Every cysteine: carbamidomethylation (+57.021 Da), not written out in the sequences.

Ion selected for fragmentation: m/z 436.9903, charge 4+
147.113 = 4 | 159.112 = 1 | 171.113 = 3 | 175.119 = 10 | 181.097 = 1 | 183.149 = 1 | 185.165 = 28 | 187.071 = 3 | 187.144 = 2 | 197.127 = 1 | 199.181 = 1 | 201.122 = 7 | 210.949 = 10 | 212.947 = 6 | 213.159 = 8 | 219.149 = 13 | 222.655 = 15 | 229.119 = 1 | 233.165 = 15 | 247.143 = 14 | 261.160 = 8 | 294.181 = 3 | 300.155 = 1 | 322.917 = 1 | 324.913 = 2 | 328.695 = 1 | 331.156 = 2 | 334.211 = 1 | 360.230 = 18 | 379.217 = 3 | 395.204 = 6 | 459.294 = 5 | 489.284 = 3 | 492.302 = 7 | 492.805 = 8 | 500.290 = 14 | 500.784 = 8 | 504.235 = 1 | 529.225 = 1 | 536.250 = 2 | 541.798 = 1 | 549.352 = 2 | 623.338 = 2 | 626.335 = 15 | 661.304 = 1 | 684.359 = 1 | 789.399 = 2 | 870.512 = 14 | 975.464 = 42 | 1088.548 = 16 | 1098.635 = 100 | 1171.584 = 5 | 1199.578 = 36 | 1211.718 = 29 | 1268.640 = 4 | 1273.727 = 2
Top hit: VFIVPTLGEYHEGRK
Match confidence: 0.99
Close rivals: none
PTMs: none; Molecular formula: C81H125N21O22; Monoisotopic mass: 1743.9308 Da; Matched intensity: 29%; Bonds covered: 9 of 14; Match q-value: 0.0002; Residues the ladder does not order: V1-F2, P5-T6, G8-E9, E12-R14
Fragment matches: {"y1": 147.113, "a2": 219.149, "b2": 247.143, "int LGE": 300.155, "b3": 360.230, "y6^2": 395.204, "b4": 459.294, "y4": 489.284, "y5": 626.335, "b12-H2O^2": 684.359, "y6": 789.399, "y8": 975.464, "y9": 1088.548, "y10-H2O": 1171.584, "y11-H2O": 1268.640}

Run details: Origin (species): Caenorhabditis elegans. Experimental condition: material: whole worm lysate, RNA bait pulldown; time: gravid adult; medium: NGM plates with E. coli HB101. Protease used: trypsin. Source instrument: Q Exactive. Note that fragments of known charge are reported as if singly charged.